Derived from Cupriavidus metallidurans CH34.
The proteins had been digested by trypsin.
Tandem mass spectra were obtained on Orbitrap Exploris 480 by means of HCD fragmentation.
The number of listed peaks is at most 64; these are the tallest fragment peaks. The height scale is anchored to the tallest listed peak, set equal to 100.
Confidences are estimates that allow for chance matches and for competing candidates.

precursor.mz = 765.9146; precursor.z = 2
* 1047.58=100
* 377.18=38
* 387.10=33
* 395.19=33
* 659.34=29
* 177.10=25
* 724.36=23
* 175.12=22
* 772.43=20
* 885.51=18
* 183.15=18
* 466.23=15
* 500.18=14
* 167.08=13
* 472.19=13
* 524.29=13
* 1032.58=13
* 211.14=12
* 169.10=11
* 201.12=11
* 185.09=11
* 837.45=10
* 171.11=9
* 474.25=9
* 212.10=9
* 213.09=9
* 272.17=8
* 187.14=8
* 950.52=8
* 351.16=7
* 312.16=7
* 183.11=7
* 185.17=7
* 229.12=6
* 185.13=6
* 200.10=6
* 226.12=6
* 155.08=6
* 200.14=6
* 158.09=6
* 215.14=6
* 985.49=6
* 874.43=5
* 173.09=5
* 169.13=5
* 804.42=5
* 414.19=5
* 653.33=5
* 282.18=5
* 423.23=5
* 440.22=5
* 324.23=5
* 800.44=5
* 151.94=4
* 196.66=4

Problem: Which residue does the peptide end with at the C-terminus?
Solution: Arginine, R.

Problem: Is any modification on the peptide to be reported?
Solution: Yes, specifically cyclisation to pyroglutamate on the N-terminus.

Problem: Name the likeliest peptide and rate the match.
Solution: [Gln->pyro-Glu]-QVTTAPLLAETFTR (prob. 99%)

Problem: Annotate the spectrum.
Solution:
m/z 1047.58: y9
m/z 395.19: b4-H2O
m/z 724.36: y6
m/z 175.12: y1
m/z 466.23: b5-H2O
m/z 524.29: y4
m/z 837.45: y7
m/z 950.52: y8
m/z 312.16: b3
m/z 183.11: a2
m/z 158.09: y1-NH3
m/z 653.33: y5
m/z 282.18: int. APL
m/z 423.23: y3
m/z 324.23: int. PLL

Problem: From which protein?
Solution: Ribose-phosphate pyrophosphokinase (prs, Q1LRQ1), residues 290 to 303.